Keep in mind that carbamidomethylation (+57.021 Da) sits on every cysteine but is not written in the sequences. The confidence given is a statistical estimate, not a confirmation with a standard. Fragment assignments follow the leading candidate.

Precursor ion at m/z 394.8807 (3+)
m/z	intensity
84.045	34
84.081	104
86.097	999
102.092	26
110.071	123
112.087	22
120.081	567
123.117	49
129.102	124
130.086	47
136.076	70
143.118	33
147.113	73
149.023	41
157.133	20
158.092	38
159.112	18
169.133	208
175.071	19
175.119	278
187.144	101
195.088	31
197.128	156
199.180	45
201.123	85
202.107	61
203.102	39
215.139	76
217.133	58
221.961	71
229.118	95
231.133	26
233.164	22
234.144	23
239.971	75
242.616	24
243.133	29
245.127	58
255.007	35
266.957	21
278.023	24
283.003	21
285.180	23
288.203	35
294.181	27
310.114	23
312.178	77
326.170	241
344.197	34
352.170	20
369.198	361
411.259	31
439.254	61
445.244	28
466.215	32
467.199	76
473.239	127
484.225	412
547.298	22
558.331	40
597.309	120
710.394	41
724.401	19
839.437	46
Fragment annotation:
86.097	imm(L/I)
120.081	imm(F)
484.225	y4
369.198	y3
175.119	y1
326.170	PVE internal
169.133	PV-CO internal
197.128	PV internal
473.239	b4
110.071	imm(H)
597.309	y5
229.118	VE internal
201.123	VE-CO internal
312.178	y2
215.139	EI-CO internal
467.199	y4-NH3
439.254	PVEI internal
217.133	a2
245.127	b2
839.437	y7
710.394	y6
158.092	y1-NH3
344.197	b3
84.045	imm(E-H2O)
466.215	y4-H2O
195.088	GH internal
243.133	EI internal
445.244	a4
242.616	y4 2+
310.114	N[+0.9840]GH internal
112.087	imm(R-NH3)
352.170	y3-NH3
Peptide: FPVEIIN[+0.9840]GHR (confidence 99%)
Chemical formula: C54H83N15O15
Calculated monoisotopic mass: 1181.6193 Da
Error: +0.8 ppm
Explained intensity: 77%
Cleavages seen: 8 of 9
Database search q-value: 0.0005
Source protein: Putative thioredoxin-like protein (A0A3Q0KNS8)
Position in protein: 134-143
Species: Schistosoma mansoni
Precursor neutral mass: 1181.620 Da
Order not fixed by the main ion series: F1-P2

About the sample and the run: The material is from Schistosoma mansoni. Conditions of this sample: material: male head; time: adult, 45 days after mouse infection; sex: male. Digestion enzyme: trypsin.